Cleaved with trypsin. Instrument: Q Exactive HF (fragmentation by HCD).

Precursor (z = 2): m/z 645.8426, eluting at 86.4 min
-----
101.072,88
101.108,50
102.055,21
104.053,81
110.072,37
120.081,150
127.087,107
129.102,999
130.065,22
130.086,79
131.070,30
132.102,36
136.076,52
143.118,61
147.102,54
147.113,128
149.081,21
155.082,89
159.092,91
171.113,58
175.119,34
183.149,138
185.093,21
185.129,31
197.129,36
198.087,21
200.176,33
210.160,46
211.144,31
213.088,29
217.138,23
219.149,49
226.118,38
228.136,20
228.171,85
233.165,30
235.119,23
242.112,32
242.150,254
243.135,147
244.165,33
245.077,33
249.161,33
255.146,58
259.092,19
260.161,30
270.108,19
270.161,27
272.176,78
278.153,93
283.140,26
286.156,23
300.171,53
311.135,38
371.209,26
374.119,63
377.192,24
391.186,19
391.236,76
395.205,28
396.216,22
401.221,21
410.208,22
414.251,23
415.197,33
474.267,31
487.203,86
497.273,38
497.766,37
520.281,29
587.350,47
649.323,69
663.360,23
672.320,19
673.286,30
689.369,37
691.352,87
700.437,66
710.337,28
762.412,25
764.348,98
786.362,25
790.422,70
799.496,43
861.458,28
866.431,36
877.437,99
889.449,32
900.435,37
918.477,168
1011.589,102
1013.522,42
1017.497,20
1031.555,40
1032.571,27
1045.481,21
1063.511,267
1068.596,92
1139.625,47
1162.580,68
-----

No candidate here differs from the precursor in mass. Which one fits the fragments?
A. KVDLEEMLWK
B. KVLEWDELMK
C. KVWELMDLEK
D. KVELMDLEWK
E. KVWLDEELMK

Candidate E: KVWLDEELMK. The b and y ion matches total 4 for A, 9 for B, 6 for C, 4 for D and 12 for E.

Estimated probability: 99%
Peak annotations: a1 = 101.11, imm(E) = 102.06, imm(M) = 104.05, y1-H2O = 129.10, y1-NH3 = 130.09, y1 = 147.11, imm(W) = 159.09, a2 = 200.18, b2-H2O = 210.16, b2-NH3 = 211.14, b2 = 228.17, y2 = 278.15, int. DEE = 374.12, y3 = 391.24, b3 = 414.25, int. WLD = 415.20, int. LDEE = 487.20, y4 = 520.28, y5 = 649.32, y6 = 764.35, y7 = 877.44, b8 = 1013.52, y8 = 1063.51, y9 = 1162.58